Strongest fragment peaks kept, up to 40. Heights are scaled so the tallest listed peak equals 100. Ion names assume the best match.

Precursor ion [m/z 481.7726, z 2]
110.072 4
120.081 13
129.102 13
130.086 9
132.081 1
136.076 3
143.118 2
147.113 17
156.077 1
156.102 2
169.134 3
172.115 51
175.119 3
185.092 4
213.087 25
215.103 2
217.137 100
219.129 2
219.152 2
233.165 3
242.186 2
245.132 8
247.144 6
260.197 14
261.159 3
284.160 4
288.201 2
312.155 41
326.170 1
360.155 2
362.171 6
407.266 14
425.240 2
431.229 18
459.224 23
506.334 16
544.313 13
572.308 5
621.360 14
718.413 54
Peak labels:
217.137: a2
718.413: y6
312.155: int. PDV
213.087: int. PD
459.224: int. PDVF
147.113: y1
506.334: y4
621.360: y5
407.266: y3
260.197: y2
120.081: imm. F
129.102: y1-H2O
130.086: y1-NH3
245.132: b2
362.171: int. DVF
247.144: int. VF
572.308: int. PDVFL
185.092: int. PD-CO
233.165: int. FL-CO
261.159: int. FL
242.186: y2-H2O
215.103: int. DV
425.240: int. LPDV
326.170: int. LPD
Peptide: MLPDVFLK, 99%
Modifications: none | Monoisotopic mass: 961.5307 Da | Error: -0.0 ppm | Explained intensity: 77% | Backbone bonds with an ion: 6 of 7 | Precursor neutral mass: 961.531 Da | Order not fixed by the main ion series: M1-L2

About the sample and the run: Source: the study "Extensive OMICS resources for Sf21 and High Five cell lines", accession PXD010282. Species listed for the study: Spodoptera frugiperda and Trichoplusia ni. The sample: strain: Sf21; material: cells; extract: tryptic peptides, high pH reversed-phase prefractionated; method: MaxQuant Andromeda peak list, HCD FTMS. Digestion of the proteins employed trypsin. The peak lists were processed by MaxQuant, which moves fragments of known charge to their 1+ m/z.